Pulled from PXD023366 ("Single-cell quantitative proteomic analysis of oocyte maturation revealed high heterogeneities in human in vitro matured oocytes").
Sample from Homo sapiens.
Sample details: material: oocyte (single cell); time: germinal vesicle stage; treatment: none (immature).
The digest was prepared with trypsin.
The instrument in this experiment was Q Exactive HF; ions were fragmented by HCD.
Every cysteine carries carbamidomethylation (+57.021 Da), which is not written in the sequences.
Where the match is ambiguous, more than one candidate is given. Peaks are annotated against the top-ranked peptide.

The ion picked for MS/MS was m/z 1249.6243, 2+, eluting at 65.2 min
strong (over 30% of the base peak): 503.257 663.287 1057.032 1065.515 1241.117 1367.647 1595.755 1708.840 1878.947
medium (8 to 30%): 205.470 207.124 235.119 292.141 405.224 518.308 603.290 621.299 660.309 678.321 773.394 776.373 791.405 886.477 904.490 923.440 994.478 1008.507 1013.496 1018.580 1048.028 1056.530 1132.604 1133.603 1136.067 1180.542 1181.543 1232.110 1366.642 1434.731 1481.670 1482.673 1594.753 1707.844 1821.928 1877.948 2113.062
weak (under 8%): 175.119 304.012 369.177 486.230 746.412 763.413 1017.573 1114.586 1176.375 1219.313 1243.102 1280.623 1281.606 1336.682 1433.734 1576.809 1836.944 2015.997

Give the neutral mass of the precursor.
In daltons, 2497.234, from (m/z − 1.00728) × 2.

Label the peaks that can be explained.
175.119  y1
207.124  internal-PH-28
235.119  internal-PH
292.141  internal-PHG
369.177  b4-18
405.224  internal-PHGI
486.230  y5-17
503.257  y5
518.308  internal-PHGII
603.290  b6-18
621.299  b6
660.309  b7-18
663.287  y6
678.321  b7
763.413  a8
773.394  b8-18
776.373  y7
791.405  b8
886.477  b9-18
904.490  b9
923.440  y8
994.478  y9
1017.573  b10
1018.580  b10 iso1
1056.530  y20^2+
1065.515  y10
1114.586  b11-18
1132.604  b11
1133.603  b11 iso1
1180.542  y11
1181.543  y11 iso1
1241.117  precursor-17^2+
1366.642  y13
1367.647  y13 iso1
1433.734  b14
1434.731  b14 iso1
1481.670  y14
1482.673  y14 iso1
1594.753  y15
1707.844  y16
1877.948  y18

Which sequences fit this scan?
1) EVGTPHGIILDSVDAAFICPGSSR | very strong

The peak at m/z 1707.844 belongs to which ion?
The annotation at m/z 1707.844 is y16, which stands for the last 16 residues (ILDSVDAAFICPGSSR), charge 1+.